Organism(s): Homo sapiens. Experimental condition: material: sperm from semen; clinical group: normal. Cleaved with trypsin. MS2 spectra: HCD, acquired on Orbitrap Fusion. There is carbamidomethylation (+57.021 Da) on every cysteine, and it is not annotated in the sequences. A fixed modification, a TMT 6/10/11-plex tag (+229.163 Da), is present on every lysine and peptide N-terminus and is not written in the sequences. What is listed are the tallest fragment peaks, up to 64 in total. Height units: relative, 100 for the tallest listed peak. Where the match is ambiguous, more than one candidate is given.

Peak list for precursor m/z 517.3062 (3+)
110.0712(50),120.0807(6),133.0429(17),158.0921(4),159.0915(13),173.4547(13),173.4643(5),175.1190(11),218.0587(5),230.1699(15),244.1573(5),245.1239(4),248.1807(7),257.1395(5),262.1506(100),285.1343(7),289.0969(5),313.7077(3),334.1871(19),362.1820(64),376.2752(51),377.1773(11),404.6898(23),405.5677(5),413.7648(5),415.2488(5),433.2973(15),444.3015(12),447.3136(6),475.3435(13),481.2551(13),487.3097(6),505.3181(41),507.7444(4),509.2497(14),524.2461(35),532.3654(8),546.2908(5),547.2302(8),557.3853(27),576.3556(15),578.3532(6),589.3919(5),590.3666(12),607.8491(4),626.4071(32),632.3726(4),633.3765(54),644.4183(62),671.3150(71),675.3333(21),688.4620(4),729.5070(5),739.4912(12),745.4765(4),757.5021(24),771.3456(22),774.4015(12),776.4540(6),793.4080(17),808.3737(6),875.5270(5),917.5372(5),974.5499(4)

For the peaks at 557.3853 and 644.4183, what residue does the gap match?
A residue mass of 87.0320, that of serine (S), matches the observed gap of 87.0330.

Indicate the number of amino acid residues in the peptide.
Its length is 10 residues.

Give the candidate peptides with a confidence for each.
* TLLSLCGAEK (secure)

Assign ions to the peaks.
immonium C(cam) 133.0429 | tag ion 230.1699 | y2-18^2 244.1573 | int. CGA 289.0969 | y1 376.2752 | b2 444.3015 | y2-18 487.3097 | y2 505.3181 | b3 557.3853 | y3 576.3556 | b4-18 626.4071 | y4 633.3765 | b4 644.4183 | a5 729.5070 | b5-18 739.4912 | b5 757.5021 | y5 793.4080 | b6 917.5372 | b7 974.5499

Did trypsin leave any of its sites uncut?
It has none.

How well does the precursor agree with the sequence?
The deviation from the calculated m/z of 517.3056 is +1.1 ppm.